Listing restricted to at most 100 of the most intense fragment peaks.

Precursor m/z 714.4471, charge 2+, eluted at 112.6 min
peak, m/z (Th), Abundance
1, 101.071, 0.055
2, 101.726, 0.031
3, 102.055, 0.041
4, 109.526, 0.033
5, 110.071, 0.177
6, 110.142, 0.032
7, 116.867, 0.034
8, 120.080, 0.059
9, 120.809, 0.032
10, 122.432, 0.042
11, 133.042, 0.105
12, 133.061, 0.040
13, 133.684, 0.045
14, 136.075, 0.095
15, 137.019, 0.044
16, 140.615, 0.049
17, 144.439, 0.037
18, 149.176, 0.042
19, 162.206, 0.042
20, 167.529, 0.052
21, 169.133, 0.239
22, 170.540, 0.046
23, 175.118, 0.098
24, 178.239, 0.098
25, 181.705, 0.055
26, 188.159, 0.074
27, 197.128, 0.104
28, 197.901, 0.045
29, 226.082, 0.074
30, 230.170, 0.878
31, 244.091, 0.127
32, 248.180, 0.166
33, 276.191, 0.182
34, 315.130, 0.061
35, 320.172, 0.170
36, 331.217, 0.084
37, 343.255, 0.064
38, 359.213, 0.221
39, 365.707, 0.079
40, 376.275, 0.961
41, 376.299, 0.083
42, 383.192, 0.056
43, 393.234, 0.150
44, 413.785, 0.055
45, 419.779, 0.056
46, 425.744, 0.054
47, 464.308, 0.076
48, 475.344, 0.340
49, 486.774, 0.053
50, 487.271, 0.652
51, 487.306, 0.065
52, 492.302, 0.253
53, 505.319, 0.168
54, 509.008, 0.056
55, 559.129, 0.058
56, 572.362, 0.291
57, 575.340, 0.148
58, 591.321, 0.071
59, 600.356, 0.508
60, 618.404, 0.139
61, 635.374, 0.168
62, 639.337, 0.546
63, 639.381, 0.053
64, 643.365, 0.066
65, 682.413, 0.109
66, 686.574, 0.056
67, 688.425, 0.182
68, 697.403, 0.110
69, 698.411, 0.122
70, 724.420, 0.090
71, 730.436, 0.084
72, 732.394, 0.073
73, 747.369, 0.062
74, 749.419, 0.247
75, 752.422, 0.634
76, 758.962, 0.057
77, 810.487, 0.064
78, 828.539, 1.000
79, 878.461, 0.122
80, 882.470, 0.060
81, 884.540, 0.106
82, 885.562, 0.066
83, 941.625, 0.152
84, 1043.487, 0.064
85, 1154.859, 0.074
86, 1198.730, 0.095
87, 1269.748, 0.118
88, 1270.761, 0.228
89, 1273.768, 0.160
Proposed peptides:
  [TMT6plex]-EQIPLLEK[TMT6plex] (confident, 99%)
Mods: a TMT 6/10/11-plex tag on the N-terminus and a TMT 6/10/11-plex tag on K8
Monoisotopic mass: 1426.8801 Da
Explained intensity: 41%
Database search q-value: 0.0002
Protein's organism: Felis catus
Fragment assignments:
mz,ion
376.275,y_1
505.319,y_2
618.404,y_3
828.539,y_5
941.625,y_6
359.213,b_1
487.271,b_2
600.356,b_3
697.403,b_4
810.487,b_5
487.306,y_2-H2O
331.217,a_1
572.362,a_3
101.071,immonium Q
102.055,immonium E
230.170,whole tag
Likely co-fragmented peptide: [TMT6plex]-YVM[Oxidation]LPVADQENC[Carbamidomethyl]VK[TMT6plex], charge 3, m/z 714.04; its peaks: y_2 475.344, b_2 492.302, y_3 635.374, b_3 639.337, y_4 749.419, b_4 752.422, y_5 878.461

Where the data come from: The sample under study is from Felis catus. The sample: material: kidney cortex. The sample was digested using trypsin. Acquired on Orbitrap Fusion Lumos.